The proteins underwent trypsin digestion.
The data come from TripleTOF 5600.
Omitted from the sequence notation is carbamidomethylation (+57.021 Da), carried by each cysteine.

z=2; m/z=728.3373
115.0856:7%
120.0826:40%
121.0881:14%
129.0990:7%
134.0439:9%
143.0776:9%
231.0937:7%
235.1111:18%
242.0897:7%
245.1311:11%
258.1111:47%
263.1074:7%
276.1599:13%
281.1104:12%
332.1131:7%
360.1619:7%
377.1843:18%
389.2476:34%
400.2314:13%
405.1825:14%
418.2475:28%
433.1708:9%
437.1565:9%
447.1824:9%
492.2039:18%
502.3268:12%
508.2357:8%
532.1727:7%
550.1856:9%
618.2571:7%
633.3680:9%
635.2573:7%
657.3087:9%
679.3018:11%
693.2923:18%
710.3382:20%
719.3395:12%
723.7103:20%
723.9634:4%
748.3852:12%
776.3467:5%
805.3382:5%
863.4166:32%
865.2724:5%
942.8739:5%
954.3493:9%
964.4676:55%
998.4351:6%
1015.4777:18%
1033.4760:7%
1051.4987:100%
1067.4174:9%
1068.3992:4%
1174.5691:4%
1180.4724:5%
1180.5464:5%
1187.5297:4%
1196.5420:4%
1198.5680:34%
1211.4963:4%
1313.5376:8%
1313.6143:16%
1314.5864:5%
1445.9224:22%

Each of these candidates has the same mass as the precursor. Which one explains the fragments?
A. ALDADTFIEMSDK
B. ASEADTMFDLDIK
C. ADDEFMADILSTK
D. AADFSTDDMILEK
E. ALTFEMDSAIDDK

Answer: D
Match counts for b and y ions: 0 for A, 0 for B, 0 for C, 15 for D and 0 for E.

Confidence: 0.99
Fragment ions:
1051.4987  y9+
964.4676  y8+
258.1111  b3+
120.0826  F immonium
1198.5680  y10+
863.4166  y7+
377.1843  a4+
492.2039  b5+
1313.6143  y11+
405.1825  b4+
276.1599  y2+
502.3268  y4+
719.3395  p-H2O++
748.3852  y6+
245.1311  int MI
633.3680  y5+
657.3087  y11++
954.3493  b9+
1067.4174  b10+
115.0856  a2+
360.1619  int DMI
1033.4760  y9-H2O+
1180.5464  y10-H2O+